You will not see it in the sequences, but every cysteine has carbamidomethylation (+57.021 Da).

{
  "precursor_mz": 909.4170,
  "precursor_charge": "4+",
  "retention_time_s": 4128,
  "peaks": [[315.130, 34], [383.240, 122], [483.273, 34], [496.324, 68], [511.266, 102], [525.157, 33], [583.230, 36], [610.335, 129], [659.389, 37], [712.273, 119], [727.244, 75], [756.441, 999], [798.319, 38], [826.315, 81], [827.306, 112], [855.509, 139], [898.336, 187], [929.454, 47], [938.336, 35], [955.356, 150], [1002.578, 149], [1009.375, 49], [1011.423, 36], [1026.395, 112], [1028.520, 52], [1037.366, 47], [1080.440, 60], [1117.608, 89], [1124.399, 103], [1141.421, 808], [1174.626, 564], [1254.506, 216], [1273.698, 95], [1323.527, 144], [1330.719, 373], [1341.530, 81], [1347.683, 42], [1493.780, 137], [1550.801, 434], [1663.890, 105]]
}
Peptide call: NEADCHVEADISANDDGSALGYGVGDFVPYLHVK (confident)
Modified residues: only the fixed ones
Formula: C157H232N42O56S
Mass error: +1.9 ppm
Bond coverage: 21 of 33
Source protein: 34 kDa membrane antigen (tpd, A0A0B7H054)
Position in protein: 89-122
Order not shown by the fragments: N1-A3, D4-H6, A13-A19, H32-K34
Fragment matches: 383.240: y3, 496.324: y4, 659.389: y5, 756.441: y6, 855.509: y7, 1002.578: y8, 1117.608: y9, 1174.626: y10, 1273.698: y11, 1330.719: y12, 1493.780: y13, 1550.801: y14, 1663.890: y15, 315.130: b3, 727.244: b6, 826.315: b7, 955.356: b8, 1026.395: b9, 1141.421: b10, 1254.506: b11, 1341.530: b12, 938.336: b8-NH3, 1009.375: b9-NH3, 1124.399: b10-NH3, 1323.527: b12-H2O, 798.319: a7, 511.266: int(PYLH), 610.335: int(PYLHV)

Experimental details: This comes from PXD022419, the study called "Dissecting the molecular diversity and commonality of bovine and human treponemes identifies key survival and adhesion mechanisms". Recorded for this sample: organism: Treponema phagedenis; material: cell pellet. The protease here was trypsin. MS instrument: Q Exactive.